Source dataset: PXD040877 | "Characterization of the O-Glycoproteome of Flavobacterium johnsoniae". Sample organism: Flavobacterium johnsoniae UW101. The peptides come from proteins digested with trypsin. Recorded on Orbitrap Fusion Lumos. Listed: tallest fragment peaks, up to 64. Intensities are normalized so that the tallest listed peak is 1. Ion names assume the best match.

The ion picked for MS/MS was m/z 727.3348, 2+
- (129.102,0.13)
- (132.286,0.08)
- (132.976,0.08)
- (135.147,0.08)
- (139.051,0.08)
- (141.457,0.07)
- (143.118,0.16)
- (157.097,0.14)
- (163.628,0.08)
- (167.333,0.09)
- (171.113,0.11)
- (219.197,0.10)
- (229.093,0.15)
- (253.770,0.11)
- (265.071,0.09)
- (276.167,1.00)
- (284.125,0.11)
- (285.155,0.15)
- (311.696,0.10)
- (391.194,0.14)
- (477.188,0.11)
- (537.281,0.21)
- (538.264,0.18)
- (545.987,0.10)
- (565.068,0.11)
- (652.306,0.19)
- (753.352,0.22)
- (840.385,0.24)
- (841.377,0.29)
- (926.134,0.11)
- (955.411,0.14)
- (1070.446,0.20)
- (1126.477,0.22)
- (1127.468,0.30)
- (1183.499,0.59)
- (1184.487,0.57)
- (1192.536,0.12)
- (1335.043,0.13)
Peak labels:
276.167 → y2 +TR
537.281 → y4 +FN
652.306 → y5 +D
753.352 → y6 +T
840.385 → y7 +S
955.411 → y8 +D
1070.446 → y9 +N[+0.9840]
1127.468 → y10 +G
1184.487 → y11 +G
157.097 → b2 +VG
129.102 → a2
143.118 → internal-GL-CO
171.113 → internal-GL
285.155 → internal-GLGG
Assignment: VGLGGN[+0.9840]DSTDFNTR, probability 0.90 or VGLGGNDSTDFNTR selected as M+1, probability 0.05
Modified residues: deamidation on N6 | Molecular formula: C59H92N18O25 | Calculated mass: 1452.6481 Da | Explained intensity: 53% | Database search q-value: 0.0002 | Source protein: Secretion system C-terminal sorting domain-containing protein (Fjoh_2150, A5FHZ4) | Position in protein: 217-230 | Organism: Flavobacterium johnsoniae